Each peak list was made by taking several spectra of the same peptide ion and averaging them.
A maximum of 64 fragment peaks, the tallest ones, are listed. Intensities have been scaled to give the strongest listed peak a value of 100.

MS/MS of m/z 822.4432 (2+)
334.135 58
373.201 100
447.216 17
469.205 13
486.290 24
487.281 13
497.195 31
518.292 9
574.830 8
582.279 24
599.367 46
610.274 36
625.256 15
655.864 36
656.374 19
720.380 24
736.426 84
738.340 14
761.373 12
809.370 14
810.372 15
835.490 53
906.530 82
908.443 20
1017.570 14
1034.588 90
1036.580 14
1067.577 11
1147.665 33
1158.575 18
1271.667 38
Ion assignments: 373.201 is y(3) +PEK, 486.290 is y(4) +L, 599.367 is y(5) +L, 736.426 is y(6) +H, 835.490 is y(7) +V, 906.530 is y(8) +A, 1034.588 is y(9) +Q, 1147.665 is y(10) +L, 655.864 is y(11) 2+ +Y, 720.380 is y(12) 2+ +E, 334.135 is b(3) +GFE, 497.195 is b(4) +Y, 610.274 is b(5) +L, 738.340 is b(6) +Q, 809.370 is b(7) +A, 908.443 is b(8) +V, 1158.575 is b(10) +HL, 1271.667 is b(11) +L, 1017.570 is y(9)-NH3, 469.205 is a(4), 582.279 is a(5), 656.374 is y(11) 2+ iso1, 810.372 is b(7) iso1
Proposed peptide: GFEYLQAVHLLPEK (0.99)
PTMs: none
Chemical formula: C78H118N18O21
Monoisotopic mass: 1642.8719 Da
Bond coverage: 10 of 13
Order not fixed by the main ion series: G1-F2, P12-K14

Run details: organism=Zea mays. Fragmentation used: CID.